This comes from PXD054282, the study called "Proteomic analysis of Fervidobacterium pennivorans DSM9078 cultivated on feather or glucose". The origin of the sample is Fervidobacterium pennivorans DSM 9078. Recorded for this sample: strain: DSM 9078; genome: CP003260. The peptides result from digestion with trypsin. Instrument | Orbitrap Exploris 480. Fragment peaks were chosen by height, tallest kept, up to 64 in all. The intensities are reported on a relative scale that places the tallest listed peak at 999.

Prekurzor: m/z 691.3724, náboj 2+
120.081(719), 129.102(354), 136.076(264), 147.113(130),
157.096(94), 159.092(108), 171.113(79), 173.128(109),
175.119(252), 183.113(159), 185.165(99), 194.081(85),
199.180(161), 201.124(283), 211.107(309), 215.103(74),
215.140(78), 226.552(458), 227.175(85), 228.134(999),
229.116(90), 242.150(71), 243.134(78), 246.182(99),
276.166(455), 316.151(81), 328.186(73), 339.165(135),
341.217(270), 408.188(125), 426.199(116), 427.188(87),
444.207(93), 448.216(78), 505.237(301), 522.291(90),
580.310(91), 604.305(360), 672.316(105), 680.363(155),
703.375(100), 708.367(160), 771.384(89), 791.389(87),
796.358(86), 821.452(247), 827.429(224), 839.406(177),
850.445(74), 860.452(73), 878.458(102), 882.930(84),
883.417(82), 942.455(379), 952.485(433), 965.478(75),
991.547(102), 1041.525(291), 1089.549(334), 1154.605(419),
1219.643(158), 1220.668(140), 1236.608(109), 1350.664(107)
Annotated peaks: [(147.113, "y1 +K"), (246.182, "y2 +V"), (522.291, "y4 +FE"), (680.363, "y6 +GT"), (827.429, "y7 +F"), (942.455, "y8 +D"), (1041.525, "y9 +V"), (1154.605, "y10 +L"), (228.134, "b2 +VQ"), (341.217, "b3 +L"), (860.452, "b8"), (129.102, "y1-18"), (211.107, "b2-17"), (328.186, "internal LVD"), (120.081, "imm F")]
Suggested sequence: VQLVDFGTFEVK, probability 99%
PTMs: none | Chemical formula: C65H100N14O19 | Monoisotopic mass: 1380.7289 Da | Explained intensity: 38% | Bonds covered: 8 of 11 | Taxon: Fervidobacterium pennivorans | Measured neutral mass: 1380.730 Da | Residues whose order the peaks leave open: V1-Q2, G7-T8, F9-E10
Likely co-fragmented peptide: KLLSEYGSLLDFVVGGDTR (3+), giving y1 175.119, y2 276.166, y4 448.216, y5 505.237, y6 604.305, y7 703.375, y8 850.445, b8 878.458, b9 991.547